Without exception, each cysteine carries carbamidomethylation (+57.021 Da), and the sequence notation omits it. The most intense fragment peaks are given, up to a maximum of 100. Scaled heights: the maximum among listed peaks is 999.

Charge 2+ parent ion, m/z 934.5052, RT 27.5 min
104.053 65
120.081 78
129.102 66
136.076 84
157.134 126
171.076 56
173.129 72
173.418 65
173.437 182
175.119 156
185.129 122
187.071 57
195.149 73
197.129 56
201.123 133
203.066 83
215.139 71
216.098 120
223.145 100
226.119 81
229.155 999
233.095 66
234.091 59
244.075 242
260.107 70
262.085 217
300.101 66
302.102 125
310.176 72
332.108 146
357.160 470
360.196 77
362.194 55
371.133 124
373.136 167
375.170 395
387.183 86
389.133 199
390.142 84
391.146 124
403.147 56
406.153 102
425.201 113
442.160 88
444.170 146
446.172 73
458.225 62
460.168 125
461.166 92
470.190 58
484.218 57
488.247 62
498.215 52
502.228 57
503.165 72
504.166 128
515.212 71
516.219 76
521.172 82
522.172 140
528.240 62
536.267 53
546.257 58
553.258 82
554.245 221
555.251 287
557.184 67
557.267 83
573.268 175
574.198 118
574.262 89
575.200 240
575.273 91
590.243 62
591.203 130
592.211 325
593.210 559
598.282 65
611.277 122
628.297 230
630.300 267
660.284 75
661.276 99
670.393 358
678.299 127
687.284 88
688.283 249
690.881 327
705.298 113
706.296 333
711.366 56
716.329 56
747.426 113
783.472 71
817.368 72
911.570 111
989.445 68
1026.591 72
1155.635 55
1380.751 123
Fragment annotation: {"175.119": "y1 +R", "670.393": "y6", "783.472": "y7 +I", "911.570": "y8 +K", "1026.591": "y9 +D", "1155.635": "y10 +E", "1380.751": "y12 +PQ", "690.881": "y12 2+", "747.426": "y13 2+ +L", "262.085": "b2 +CT", "375.170": "b3 +I", "488.247": "b4 +L", "244.075": "b2-H2O", "357.160": "b3-H2O", "234.091": "a2", "373.136": "internal QED", "470.190": "internal PQED", "598.282": "internal PQEDK", "711.366": "internal PQEDKI"}
ID: CTILPQEDKIPAIVDR
Posterior probability: 99%
Modifications: only the fixed ones; Calculated mass: 1866.9873 Da; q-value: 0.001; Order not fixed by the main ion series: C1-T2, P5-Q6, P11-D15

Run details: Sample species: Arabidopsis thaliana. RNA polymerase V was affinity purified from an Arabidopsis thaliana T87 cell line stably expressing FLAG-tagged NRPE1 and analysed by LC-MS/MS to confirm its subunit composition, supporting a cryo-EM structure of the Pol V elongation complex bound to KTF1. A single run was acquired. Sample details: strain: T87 cell line; material: cultured cells; genotype: stably expressing 3xFLAG-10xHis-NRPE1 and GFP; extract: anti-FLAG affinity purified Pol V complex; medium: JPL3 medium. Digest: trypsin. Recorded with HCD fragmentation (instrument: Q Exactive).